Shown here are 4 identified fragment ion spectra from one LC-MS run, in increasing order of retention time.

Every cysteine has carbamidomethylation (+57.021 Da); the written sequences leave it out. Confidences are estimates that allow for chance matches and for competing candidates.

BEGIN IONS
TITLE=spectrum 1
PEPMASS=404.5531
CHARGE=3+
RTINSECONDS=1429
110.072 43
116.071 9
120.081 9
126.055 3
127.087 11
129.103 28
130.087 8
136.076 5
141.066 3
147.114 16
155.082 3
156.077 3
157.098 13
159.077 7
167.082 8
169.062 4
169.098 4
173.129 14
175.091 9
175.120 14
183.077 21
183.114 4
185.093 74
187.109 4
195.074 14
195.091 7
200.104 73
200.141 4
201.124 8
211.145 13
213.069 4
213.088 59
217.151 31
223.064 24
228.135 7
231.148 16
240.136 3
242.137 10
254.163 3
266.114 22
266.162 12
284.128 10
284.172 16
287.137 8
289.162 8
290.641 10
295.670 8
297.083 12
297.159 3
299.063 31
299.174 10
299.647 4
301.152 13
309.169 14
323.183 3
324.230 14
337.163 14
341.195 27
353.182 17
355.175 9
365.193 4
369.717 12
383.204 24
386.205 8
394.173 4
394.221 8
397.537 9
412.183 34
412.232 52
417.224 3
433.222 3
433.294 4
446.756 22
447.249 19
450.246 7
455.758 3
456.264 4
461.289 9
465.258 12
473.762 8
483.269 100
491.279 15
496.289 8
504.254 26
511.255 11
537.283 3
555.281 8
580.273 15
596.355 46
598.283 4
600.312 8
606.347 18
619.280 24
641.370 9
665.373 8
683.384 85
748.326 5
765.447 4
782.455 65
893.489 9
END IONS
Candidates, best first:
#1 [Acetyl]-TSAQVSLAAGHK, confident
Mods: acetylation on the N-terminus
Calculated monoisotopic mass: 1210.6306 Da
Bond coverage: 10 of 11
Protein's organism: Homo sapiens
Interpreted peaks: 483.27: y5, 683.38: y7, 200.10: internal AQ, 782.46: y8, 213.09: b2-18, 412.23: y4, 596.36: y6, 110.07: Imm-H, 412.18: b4-18, 129.10: y1-18, 341.20: y3, 446.76: y9-18^2, 447.25: y9-17^2, 284.17: y2, 147.11: y1, 491.28: y10^2, 173.13: internal SL-28, 337.16: internal AAGH, 266.16: y2-18, 511.26: b5-18, 242.14: y5^2, 284.13: b3-18, 299.17: internal AQV, 116.07: a1, 893.49: y9-17, 386.21: internal SAQV, 665.37: y7-18, 394.22: y4-18, 201.12: internal SL, 287.14: internal SAQ, 130.09: y1-17, 228.14: internal QV, 159.08: internal SA, 200.14: internal QV-28, 183.11: internal SL-18, 187.11: internal VS, 598.28: b6-18, 456.26: y9^2 M+1, 169.10: internal VS-18, 455.76: y9^2, 141.07: internal SA-18, 323.18: y3-18

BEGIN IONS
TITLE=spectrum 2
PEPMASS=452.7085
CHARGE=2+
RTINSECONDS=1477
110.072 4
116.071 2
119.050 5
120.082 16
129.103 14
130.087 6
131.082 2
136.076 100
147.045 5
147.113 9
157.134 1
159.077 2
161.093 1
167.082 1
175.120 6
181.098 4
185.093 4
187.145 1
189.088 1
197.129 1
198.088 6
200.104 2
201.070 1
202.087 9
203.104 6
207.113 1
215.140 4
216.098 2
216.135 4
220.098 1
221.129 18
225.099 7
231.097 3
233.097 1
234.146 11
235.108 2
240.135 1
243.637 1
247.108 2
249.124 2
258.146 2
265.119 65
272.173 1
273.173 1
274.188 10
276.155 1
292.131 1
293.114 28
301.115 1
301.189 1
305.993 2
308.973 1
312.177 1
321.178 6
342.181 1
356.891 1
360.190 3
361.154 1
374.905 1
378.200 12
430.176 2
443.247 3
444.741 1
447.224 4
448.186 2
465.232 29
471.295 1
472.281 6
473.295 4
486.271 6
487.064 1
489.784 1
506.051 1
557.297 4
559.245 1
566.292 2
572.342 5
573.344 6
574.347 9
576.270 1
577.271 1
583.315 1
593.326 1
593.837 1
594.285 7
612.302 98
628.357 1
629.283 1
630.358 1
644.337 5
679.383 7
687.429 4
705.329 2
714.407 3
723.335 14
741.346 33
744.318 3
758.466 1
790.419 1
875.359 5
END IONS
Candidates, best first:
#1 YQ[Deamidated]FSGSSK, confident
Mods: deamidation on Q2
Calculated monoisotopic mass: 903.3974 Da
Bond coverage: 7 of 7
Protein's organism: Homo sapiens
Interpreted peaks: 136.08: Imm-Y, 612.30: y6, 265.12: a2, 741.35: y7, 465.23: y5, 293.11: b2, 120.08: Imm-F, 129.10: y1-18, 723.34: y7-18, 378.20: y4, 234.15: y2, 147.11: y1, 594.29: y6-18, 130.09: y1-17, 321.18: y3, 216.14: y2-18, 447.22: y5-18, 360.19: y4-18, 235.11: internal FS, 292.13: internal FSG, 207.11: internal FS-28

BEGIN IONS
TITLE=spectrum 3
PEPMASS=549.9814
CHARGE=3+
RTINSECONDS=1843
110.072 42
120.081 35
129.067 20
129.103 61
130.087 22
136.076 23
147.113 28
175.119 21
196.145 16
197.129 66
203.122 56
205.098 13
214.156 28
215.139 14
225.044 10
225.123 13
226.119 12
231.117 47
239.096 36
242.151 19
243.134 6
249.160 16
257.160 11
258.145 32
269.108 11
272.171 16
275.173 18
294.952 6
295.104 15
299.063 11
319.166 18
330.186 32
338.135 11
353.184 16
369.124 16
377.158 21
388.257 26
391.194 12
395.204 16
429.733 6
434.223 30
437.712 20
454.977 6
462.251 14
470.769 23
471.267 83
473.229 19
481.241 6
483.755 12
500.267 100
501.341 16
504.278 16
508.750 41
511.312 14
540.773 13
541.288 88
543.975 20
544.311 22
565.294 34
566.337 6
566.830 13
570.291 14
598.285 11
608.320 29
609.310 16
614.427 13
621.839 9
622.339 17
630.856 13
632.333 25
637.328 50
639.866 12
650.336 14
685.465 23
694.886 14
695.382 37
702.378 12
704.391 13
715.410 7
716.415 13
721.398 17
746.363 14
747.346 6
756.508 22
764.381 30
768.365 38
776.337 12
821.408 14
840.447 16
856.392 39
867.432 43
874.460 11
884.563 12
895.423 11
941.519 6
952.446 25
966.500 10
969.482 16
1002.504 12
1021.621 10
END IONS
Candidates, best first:
#1 QIQEQHQAAIIIQK, confident
Mods: none
Calculated monoisotopic mass: 1646.9104 Da
Bond coverage: 11 of 13
Protein's organism: Homo sapiens
Interpreted peaks: 129.10: y1-18, 110.07: Imm-H, 508.75: b9-18^2, 695.38: y12-17^2, 565.29: b10-18^2, 258.15: y2-17, 764.38: b6, 147.11: y1, 214.16: a2, 388.26: y3, 685.47: y6, 756.51: y7, 544.31: precursor-17^3, 130.09: y1-17, 437.71: b7-18^2, 543.98: precursor-18^3, 473.23: b8-18^2, 242.15: b2, 275.17: y2, 609.31: b5-18, 501.34: y4, 353.18: b3-17, 694.89: y12-18^2, 511.31: y9^2, 746.36: b6-18, 566.83: y10-17^2, 225.12: b2-17, 614.43: y5, 630.86: y11-18^2, 884.56: y8, 639.87: y11^2, 257.16: y2-18, 1021.62: y9, 621.84: b11-18^2, 747.35: b6-17, 481.24: b4-18

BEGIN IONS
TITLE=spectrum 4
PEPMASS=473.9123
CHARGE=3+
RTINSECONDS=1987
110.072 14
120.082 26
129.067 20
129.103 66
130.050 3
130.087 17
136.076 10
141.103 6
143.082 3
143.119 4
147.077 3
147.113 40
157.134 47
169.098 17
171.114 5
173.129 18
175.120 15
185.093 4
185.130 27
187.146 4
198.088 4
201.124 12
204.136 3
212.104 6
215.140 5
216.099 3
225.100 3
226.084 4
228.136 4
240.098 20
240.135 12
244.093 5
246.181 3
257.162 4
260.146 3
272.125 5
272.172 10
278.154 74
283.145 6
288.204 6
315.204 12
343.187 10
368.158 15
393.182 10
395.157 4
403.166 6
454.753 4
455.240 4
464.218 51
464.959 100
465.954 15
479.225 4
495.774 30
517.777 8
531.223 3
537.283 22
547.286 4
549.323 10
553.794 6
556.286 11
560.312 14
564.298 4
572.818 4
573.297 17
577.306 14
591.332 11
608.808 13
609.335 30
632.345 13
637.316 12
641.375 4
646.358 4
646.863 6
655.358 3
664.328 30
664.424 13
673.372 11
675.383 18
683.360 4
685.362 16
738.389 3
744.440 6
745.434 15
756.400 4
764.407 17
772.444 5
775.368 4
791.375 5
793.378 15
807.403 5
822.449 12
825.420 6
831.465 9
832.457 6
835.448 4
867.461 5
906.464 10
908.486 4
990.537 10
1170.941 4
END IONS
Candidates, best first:
#1 EQQKLESIADMK, confident
Mods: none
Calculated monoisotopic mass: 1418.7075 Da
Bond coverage: 9 of 11
Protein's organism: Homo sapiens
Interpreted peaks: 278.15: y2, 129.10: y1-18, 464.22: y4, 147.11: y1, 609.34: b5-18, 240.10: b2-18, 573.30: y10-17^2, 130.09: y1-17, 793.38: y7, 368.16: b3-18, 577.31: y5, 637.32: b11^2, 393.18: y3, 906.46: y8, 517.78: y9^2, 825.42: b7-18, 775.37: y7-18, 756.40: b6, 738.39: b6-18

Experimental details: The specimen is from Homo sapiens. Digestion protease: trypsin. The method of fragmentation was HCD.